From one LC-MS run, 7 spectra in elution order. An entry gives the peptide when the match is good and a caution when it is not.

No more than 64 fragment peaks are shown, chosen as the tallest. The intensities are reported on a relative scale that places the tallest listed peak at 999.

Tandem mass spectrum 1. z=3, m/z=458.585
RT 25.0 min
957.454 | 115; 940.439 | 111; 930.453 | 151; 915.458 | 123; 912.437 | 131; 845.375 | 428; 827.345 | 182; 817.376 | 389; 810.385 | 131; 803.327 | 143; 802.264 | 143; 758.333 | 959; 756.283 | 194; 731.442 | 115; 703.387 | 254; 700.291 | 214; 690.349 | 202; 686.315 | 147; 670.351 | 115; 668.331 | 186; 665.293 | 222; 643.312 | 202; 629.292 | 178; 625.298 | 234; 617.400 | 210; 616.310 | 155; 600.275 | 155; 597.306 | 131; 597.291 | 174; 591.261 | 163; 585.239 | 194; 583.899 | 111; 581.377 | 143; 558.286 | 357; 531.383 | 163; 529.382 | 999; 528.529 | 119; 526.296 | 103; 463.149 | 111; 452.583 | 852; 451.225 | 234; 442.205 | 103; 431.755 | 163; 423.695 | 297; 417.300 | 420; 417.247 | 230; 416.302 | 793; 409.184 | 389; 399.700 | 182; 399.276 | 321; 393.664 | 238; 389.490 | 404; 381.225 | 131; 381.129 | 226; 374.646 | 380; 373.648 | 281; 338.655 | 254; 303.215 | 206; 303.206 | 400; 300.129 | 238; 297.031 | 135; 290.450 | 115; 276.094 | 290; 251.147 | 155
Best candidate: NNAPVFSDLKLR
Match probability: 0.60
Neutral mass: 1372.733 Da
Assigned peaks:
957.454 | 115 "?"; 940.439 | 111 "b9-H2O"; 930.453 | 151 "?"; 915.458 | 123 "?"; 912.437 | 131 "?"; 845.375 | 428 "b8"; 827.345 | 182 "?"; 817.376 | 389 "a8"; 810.385 | 131 "?"; 803.327 | 143 "?"; 802.264 | 143 "?"; 758.333 | 959 "?"; 756.283 | 194 "?"; 731.442 | 115 "y6"; 703.387 | 254 "?"; 700.291 | 214 "?"; 690.349 | 202 "?"; 686.315 | 147 "?"; 670.351 | 115 "?"; 668.331 | 186 "?"; 665.293 | 222 "?"; 643.312 | 202 "b6"; 629.292 | 178 "?"; 625.298 | 234 "b6-H2O"; 617.400 | 210 "?"; 616.310 | 155 "?"; 600.275 | 155 "?"; 597.306 | 131 "?"; 597.291 | 174 "?"; 591.261 | 163 "?"; 585.239 | 194 "?"; 583.899 | 111 "?"; 581.377 | 143 "?"; 558.286 | 357 "?"; 531.383 | 163 "?"; 529.382 | 999 "y4"; 528.529 | 119 "?"; 526.296 | 103 "?"; 463.149 | 111 "?"; 452.583 | 852 "p-H2O^3+"; 451.225 | 234 "?"; 442.205 | 103 "?"; 431.755 | 163 "?"; 423.695 | 297 "?"; 417.300 | 420 "?"; 417.247 | 230 "?"; 416.302 | 793 "y3"; 409.184 | 389 "?"; 399.700 | 182 "?"; 399.276 | 321 "y3-NH3"; 393.664 | 238 "?"; 389.490 | 404 "?"; 381.225 | 131 "?"; 381.129 | 226 "?"; 374.646 | 380 "?"; 373.648 | 281 "?"; 338.655 | 254 "?"; 303.215 | 206 "?"; 303.206 | 400 "?"; 300.129 | 238 "b3"; 297.031 | 135 "?"; 290.450 | 115 "?"; 276.094 | 290 "?"; 251.147 | 155 "?"

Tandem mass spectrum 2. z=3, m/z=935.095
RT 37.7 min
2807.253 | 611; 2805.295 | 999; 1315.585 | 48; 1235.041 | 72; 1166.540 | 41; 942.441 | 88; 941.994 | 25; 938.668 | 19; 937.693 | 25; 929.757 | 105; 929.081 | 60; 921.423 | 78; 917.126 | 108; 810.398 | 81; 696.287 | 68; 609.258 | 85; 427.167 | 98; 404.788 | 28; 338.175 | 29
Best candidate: NEDIHSSNIGDHDRENVGIYAEYR
Match probability: 0.60
Neutral mass: 2802.263 Da
Assigned peaks:
2807.253 | 611 "?"; 2805.295 | 999 "?"; 1315.585 | 48 "?"; 1235.041 | 72 "?"; 1166.540 | 41 "y20^2+"; 942.441 | 88 "?"; 941.994 | 25 "?"; 938.668 | 19 "?"; 937.693 | 25 "?"; 929.757 | 105 "?"; 929.081 | 60 "p-H2O^3+"; 921.423 | 78 "?"; 917.126 | 108 "?"; 810.398 | 81 "?"; 696.287 | 68 "b6"; 609.258 | 85 "b5"; 427.167 | 98 "?"; 404.788 | 28 "?"; 338.175 | 29 "?"

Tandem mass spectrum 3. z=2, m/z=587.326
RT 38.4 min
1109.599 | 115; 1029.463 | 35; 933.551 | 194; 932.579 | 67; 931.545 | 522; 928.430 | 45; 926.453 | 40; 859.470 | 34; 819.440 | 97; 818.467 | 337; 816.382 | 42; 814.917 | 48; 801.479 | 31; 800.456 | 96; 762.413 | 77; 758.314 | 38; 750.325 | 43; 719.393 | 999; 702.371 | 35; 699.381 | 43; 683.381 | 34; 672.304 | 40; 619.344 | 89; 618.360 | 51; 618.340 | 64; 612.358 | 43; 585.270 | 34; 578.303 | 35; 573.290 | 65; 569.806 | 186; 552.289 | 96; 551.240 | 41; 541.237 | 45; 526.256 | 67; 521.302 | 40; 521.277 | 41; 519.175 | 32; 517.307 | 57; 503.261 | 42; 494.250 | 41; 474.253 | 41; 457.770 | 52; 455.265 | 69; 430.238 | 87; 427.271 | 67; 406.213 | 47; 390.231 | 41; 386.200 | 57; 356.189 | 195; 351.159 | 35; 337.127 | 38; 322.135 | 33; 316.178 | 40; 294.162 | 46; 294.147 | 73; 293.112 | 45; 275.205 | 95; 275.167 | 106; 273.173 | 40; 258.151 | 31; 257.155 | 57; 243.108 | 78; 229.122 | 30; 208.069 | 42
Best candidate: NQLVTTLEQK
Match probability: 0.99
Modifications: none | Cleavages seen: 6 of 9 | Neutral mass: 1172.637 Da
Assigned peaks:
1109.599 | 115 "?"; 1029.463 | 35 "?"; 933.551 | 194 "?"; 932.579 | 67 "?"; 931.545 | 522 "y8"; 928.430 | 45 "?"; 926.453 | 40 "?"; 859.470 | 34 "?"; 819.440 | 97 "?"; 818.467 | 337 "y7"; 816.382 | 42 "?"; 814.917 | 48 "?"; 801.479 | 31 "?"; 800.456 | 96 "y7-H2O"; 762.413 | 77 "?"; 758.314 | 38 "?"; 750.325 | 43 "?"; 719.393 | 999 "y6"; 702.371 | 35 "y6-NH3"; 699.381 | 43 "?"; 683.381 | 34 "?"; 672.304 | 40 "?"; 619.344 | 89 "?"; 618.360 | 51 "?"; 618.340 | 64 "y5"; 612.358 | 43 "?"; 585.270 | 34 "?"; 578.303 | 35 "?"; 573.290 | 65 "?"; 569.806 | 186 "?"; 552.289 | 96 "?"; 551.240 | 41 "?"; 541.237 | 45 "?"; 526.256 | 67 "?"; 521.302 | 40 "y9-H2O^2+"; 521.277 | 41 "?"; 519.175 | 32 "?"; 517.307 | 57 "y4"; 503.261 | 42 "?"; 494.250 | 41 "?"; 474.253 | 41 "?"; 457.770 | 52 "y8-NH3^2+"; 455.265 | 69 "b4"; 430.238 | 87 "?"; 427.271 | 67 "?"; 406.213 | 47 "?"; 390.231 | 41 "?"; 386.200 | 57 "y3-H2O"; 356.189 | 195 "b3"; 351.159 | 35 "?"; 337.127 | 38 "?"; 322.135 | 33 "?"; 316.178 | 40 "?"; 294.162 | 46 "?"; 294.147 | 73 "?"; 293.112 | 45 "?"; 275.205 | 95 "?"; 275.167 | 106 "y2"; 273.173 | 40 "?"; 258.151 | 31 "?"; 257.155 | 57 "?"; 243.108 | 78 "b2"; 229.122 | 30 "?"; 208.069 | 42 "?"

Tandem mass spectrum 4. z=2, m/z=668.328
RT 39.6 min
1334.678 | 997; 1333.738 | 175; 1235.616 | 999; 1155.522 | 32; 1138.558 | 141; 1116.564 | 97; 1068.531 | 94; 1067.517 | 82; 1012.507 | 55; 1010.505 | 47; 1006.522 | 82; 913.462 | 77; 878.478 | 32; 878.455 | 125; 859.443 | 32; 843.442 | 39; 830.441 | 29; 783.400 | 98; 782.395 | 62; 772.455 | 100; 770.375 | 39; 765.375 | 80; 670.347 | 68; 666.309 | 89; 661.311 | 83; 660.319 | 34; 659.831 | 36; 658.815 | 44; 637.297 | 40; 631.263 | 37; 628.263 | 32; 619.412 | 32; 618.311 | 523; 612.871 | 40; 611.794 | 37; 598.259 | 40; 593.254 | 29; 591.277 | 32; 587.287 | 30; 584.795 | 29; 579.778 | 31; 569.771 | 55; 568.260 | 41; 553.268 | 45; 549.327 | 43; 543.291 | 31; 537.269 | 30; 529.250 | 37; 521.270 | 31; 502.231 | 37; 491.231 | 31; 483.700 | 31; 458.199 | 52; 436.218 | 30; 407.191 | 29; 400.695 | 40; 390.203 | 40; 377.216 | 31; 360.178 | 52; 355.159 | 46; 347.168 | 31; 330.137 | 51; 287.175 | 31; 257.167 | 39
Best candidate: NSQQLVEDFQK
Match probability: 0.90
Modifications: none | Cleavages seen: 5 of 10 | Neutral mass: 1334.641 Da
Assigned peaks:
1334.678 | 997 "?"; 1333.738 | 175 "?"; 1235.616 | 999 "?"; 1155.522 | 32 "?"; 1138.558 | 141 "?"; 1116.564 | 97 "y9-H2O"; 1068.531 | 94 "?"; 1067.517 | 82 "?"; 1012.507 | 55 "?"; 1010.505 | 47 "?"; 1006.522 | 82 "y8"; 913.462 | 77 "?"; 878.478 | 32 "?"; 878.455 | 125 "y7"; 859.443 | 32 "?"; 843.442 | 39 "?"; 830.441 | 29 "?"; 783.400 | 98 "?"; 782.395 | 62 "?"; 772.455 | 100 "?"; 770.375 | 39 "?"; 765.375 | 80 "y6"; 670.347 | 68 "b6"; 666.309 | 89 "y5"; 661.311 | 83 "?"; 660.319 | 34 "?"; 659.831 | 36 "?"; 658.815 | 44 "?"; 637.297 | 40 "?"; 631.263 | 37 "?"; 628.263 | 32 "?"; 619.412 | 32 "?"; 618.311 | 523 "?"; 612.871 | 40 "?"; 611.794 | 37 "?"; 598.259 | 40 "?"; 593.254 | 29 "?"; 591.277 | 32 "?"; 587.287 | 30 "?"; 584.795 | 29 "?"; 579.778 | 31 "?"; 569.771 | 55 "?"; 568.260 | 41 "?"; 553.268 | 45 "b5-H2O"; 549.327 | 43 "?"; 543.291 | 31 "?"; 537.269 | 30 "y4"; 529.250 | 37 "?"; 521.270 | 31 "?"; 502.231 | 37 "?"; 491.231 | 31 "?"; 483.700 | 31 "?"; 458.199 | 52 "b4"; 436.218 | 30 "?"; 407.191 | 29 "?"; 400.695 | 40 "?"; 390.203 | 40 "?"; 377.216 | 31 "?"; 360.178 | 52 "?"; 355.159 | 46 "?"; 347.168 | 31 "?"; 330.137 | 51 "b3"; 287.175 | 31 "?"; 257.167 | 39 "?"

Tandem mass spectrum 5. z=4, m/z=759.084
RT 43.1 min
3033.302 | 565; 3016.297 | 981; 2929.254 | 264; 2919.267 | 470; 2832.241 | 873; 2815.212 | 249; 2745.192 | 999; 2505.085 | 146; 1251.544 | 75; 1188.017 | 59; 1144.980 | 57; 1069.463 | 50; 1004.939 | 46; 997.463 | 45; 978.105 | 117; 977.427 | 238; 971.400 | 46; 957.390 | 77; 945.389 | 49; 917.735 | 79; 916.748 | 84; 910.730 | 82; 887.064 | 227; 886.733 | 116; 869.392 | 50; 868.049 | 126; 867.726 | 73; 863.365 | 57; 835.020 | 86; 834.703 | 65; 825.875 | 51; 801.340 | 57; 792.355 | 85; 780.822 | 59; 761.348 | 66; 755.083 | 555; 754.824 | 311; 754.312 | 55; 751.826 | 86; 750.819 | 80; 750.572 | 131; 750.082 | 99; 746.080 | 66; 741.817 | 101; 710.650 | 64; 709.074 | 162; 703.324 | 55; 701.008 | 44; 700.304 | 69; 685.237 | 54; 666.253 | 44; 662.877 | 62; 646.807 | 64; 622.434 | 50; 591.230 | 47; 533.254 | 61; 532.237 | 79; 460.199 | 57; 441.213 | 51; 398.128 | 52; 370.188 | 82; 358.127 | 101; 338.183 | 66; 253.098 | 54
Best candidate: NSSSGVEENHDLNMNNPHNGFYDSNLK
Match probability: 0.90
Modifications: none | Cleavages seen: 10 of 26 | Neutral mass: 3032.307 Da
Assigned peaks:
3033.302 | 565 "p"; 3016.297 | 981 "?"; 2929.254 | 264 "?"; 2919.267 | 470 "y26"; 2832.241 | 873 "y25"; 2815.212 | 249 "y25-NH3"; 2745.192 | 999 "y24"; 2505.085 | 146 "?"; 1251.544 | 75 "y21^2+"; 1188.017 | 59 "?"; 1144.980 | 57 "?"; 1069.463 | 50 "?"; 1004.939 | 46 "?"; 997.463 | 45 "?"; 978.105 | 117 "?"; 977.427 | 238 "?"; 971.400 | 46 "?"; 957.390 | 77 "?"; 945.389 | 49 "?"; 917.735 | 79 "?"; 916.748 | 84 "?"; 910.730 | 82 "?"; 887.064 | 227 "y23^3+ iso1"; 886.733 | 116 "y23^3+"; 869.392 | 50 "y7-NH3"; 868.049 | 126 "?"; 867.726 | 73 "y22^3+"; 863.365 | 57 "?"; 835.020 | 86 "?"; 834.703 | 65 "y21^3+"; 825.875 | 51 "y14^2+"; 801.340 | 57 "?"; 792.355 | 85 "?"; 780.822 | 59 "?"; 761.348 | 66 "?"; 755.083 | 555 "?"; 754.824 | 311 "p-NH3^4+"; 754.312 | 55 "?"; 751.826 | 86 "y13-NH3^2+"; 750.819 | 80 "?"; 750.572 | 131 "?"; 750.082 | 99 "?"; 746.080 | 66 "?"; 741.817 | 101 "?"; 710.650 | 64 "y18^3+"; 709.074 | 162 "?"; 703.324 | 55 "y12^2+"; 701.008 | 44 "?"; 700.304 | 69 "?"; 685.237 | 54 "?"; 666.253 | 44 "?"; 662.877 | 62 "?"; 646.807 | 64 "?"; 622.434 | 50 "?"; 591.230 | 47 "?"; 533.254 | 61 "?"; 532.237 | 79 "b6"; 460.199 | 57 "?"; 441.213 | 51 "?"; 398.128 | 52 "?"; 370.188 | 82 "y6^2+"; 358.127 | 101 "?"; 338.183 | 66 "?"; 253.098 | 54 "?"

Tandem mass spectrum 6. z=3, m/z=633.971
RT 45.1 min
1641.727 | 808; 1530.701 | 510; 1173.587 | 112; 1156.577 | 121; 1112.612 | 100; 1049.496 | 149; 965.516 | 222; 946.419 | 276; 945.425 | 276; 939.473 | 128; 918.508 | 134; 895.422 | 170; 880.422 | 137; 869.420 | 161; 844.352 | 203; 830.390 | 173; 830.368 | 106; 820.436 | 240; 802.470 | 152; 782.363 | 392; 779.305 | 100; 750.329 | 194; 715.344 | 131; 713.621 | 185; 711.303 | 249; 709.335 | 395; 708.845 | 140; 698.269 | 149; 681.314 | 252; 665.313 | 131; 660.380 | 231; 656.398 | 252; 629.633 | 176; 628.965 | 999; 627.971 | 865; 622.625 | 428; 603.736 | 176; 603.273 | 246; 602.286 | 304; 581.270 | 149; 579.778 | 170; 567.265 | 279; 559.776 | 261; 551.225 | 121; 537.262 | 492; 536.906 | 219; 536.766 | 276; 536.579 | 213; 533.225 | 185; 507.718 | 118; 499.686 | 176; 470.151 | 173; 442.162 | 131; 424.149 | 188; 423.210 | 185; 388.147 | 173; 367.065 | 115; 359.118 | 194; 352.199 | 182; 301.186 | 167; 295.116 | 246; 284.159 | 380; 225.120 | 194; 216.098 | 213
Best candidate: QLQNDEVKYTNNFMR
Match probability: 0.99
Modifications: none | Cleavages seen: 6 of 14 | Neutral mass: 1898.891 Da
Assigned peaks:
1641.727 | 808 "y13-NH3"; 1530.701 | 510 "y12"; 1173.587 | 112 "?"; 1156.577 | 121 "?"; 1112.612 | 100 "?"; 1049.496 | 149 "?"; 965.516 | 222 "?"; 946.419 | 276 "y7 iso1"; 945.425 | 276 "y7"; 939.473 | 128 "?"; 918.508 | 134 "?"; 895.422 | 170 "?"; 880.422 | 137 "?"; 869.420 | 161 "?"; 844.352 | 203 "?"; 830.390 | 173 "?"; 830.368 | 106 "?"; 820.436 | 240 "?"; 802.470 | 152 "?"; 782.363 | 392 "y6"; 779.305 | 100 "?"; 750.329 | 194 "?"; 715.344 | 131 "b12-H2O^2+"; 713.621 | 185 "?"; 711.303 | 249 "b6-NH3"; 709.335 | 395 "?"; 708.845 | 140 "?"; 698.269 | 149 "?"; 681.314 | 252 "y5"; 665.313 | 131 "?"; 660.380 | 231 "?"; 656.398 | 252 "?"; 629.633 | 176 "?"; 628.965 | 999 "?"; 627.971 | 865 "p-H2O^3+"; 622.625 | 428 "?"; 603.736 | 176 "?"; 603.273 | 246 "?"; 602.286 | 304 "?"; 581.270 | 149 "b5-H2O"; 579.778 | 170 "?"; 567.265 | 279 "y4"; 559.776 | 261 "b9^2+"; 551.225 | 121 "?"; 537.262 | 492 "y8^2+"; 536.906 | 219 "?"; 536.766 | 276 "?"; 536.579 | 213 "?"; 533.225 | 185 "?"; 507.718 | 118 "?"; 499.686 | 176 "?"; 470.151 | 173 "?"; 442.162 | 131 "?"; 424.149 | 188 "?"; 423.210 | 185 "?"; 388.147 | 173 "?"; 367.065 | 115 "?"; 359.118 | 194 "internal-NDE"; 352.199 | 182 "b3-H2O"; 301.186 | 167 "?"; 295.116 | 246 "?"; 284.159 | 380 "?"; 225.120 | 194 "b2-NH3"; 216.098 | 213 "?"

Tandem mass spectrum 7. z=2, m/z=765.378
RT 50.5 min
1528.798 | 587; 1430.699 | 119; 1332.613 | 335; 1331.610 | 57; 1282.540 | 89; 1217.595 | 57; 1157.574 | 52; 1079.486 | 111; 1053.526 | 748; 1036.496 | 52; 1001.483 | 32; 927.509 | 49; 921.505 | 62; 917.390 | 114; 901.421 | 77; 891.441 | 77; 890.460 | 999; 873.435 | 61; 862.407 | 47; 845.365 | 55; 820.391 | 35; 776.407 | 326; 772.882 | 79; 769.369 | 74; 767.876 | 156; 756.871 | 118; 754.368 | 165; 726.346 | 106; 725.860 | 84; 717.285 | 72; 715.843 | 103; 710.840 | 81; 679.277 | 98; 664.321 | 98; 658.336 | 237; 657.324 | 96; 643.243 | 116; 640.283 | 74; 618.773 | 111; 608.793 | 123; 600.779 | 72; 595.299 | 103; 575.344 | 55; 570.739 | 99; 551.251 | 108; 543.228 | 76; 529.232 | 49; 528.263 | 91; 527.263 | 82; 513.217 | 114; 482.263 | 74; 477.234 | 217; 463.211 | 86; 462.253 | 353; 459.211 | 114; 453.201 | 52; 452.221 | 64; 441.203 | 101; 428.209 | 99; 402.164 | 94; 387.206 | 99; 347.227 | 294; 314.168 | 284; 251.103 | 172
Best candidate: VVDYYNSNLDLSK
Match probability: 0.99
Modifications: none | Cleavages seen: 9 of 12 | Neutral mass: 1528.741 Da
Assigned peaks:
1528.798 | 587 "?"; 1430.699 | 119 "y12"; 1332.613 | 335 "?"; 1331.610 | 57 "y11"; 1282.540 | 89 "?"; 1217.595 | 57 "?"; 1157.574 | 52 "?"; 1079.486 | 111 "?"; 1053.526 | 748 "y9"; 1036.496 | 52 "y9-NH3"; 1001.483 | 32 "?"; 927.509 | 49 "?"; 921.505 | 62 "?"; 917.390 | 114 "?"; 901.421 | 77 "?"; 891.441 | 77 "?"; 890.460 | 999 "y8"; 873.435 | 61 "y8-NH3"; 862.407 | 47 "?"; 845.365 | 55 "?"; 820.391 | 35 "?"; 776.407 | 326 "y7"; 772.882 | 79 "?"; 769.369 | 74 "?"; 767.876 | 156 "?"; 756.871 | 118 "p-NH3^2+"; 754.368 | 165 "?"; 726.346 | 106 "?"; 725.860 | 84 "?"; 717.285 | 72 "?"; 715.843 | 103 "y12^2+"; 710.840 | 81 "?"; 679.277 | 98 "?"; 664.321 | 98 "?"; 658.336 | 237 "?"; 657.324 | 96 "?"; 643.243 | 116 "?"; 640.283 | 74 "?"; 618.773 | 111 "?"; 608.793 | 123 "y10^2+"; 600.779 | 72 "?"; 595.299 | 103 "?"; 575.344 | 55 "y5"; 570.739 | 99 "?"; 551.251 | 108 "?"; 543.228 | 76 "?"; 529.232 | 49 "?"; 528.263 | 91 "?"; 527.263 | 82 "y9^2+"; 513.217 | 114 "?"; 482.263 | 74 "?"; 477.234 | 217 "b4"; 463.211 | 86 "?"; 462.253 | 353 "y4"; 459.211 | 114 "?"; 453.201 | 52 "?"; 452.221 | 64 "?"; 441.203 | 101 "?"; 428.209 | 99 "?"; 402.164 | 94 "?"; 387.206 | 99 "?"; 347.227 | 294 "y3"; 314.168 | 284 "b3"; 251.103 | 172 "?"

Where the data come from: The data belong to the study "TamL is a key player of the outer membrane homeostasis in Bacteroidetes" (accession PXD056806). Sample source (organism): Flavobacterium johnsoniae. The study asks what the TamA-like lipoprotein TamL does in the Bacteroidota Flavobacterium johnsoniae, using an IPTG-controlled TamL depletion strain. Cells were grown with IPTG (TamL expressed) or without it (TamL depleted), and outer membrane fractions and outer membrane vesicles were compared by label-free proteomics, with lipidomics and pull-downs as further analyses. Digestion enzyme: trypsin. Run on timsTOF Pro.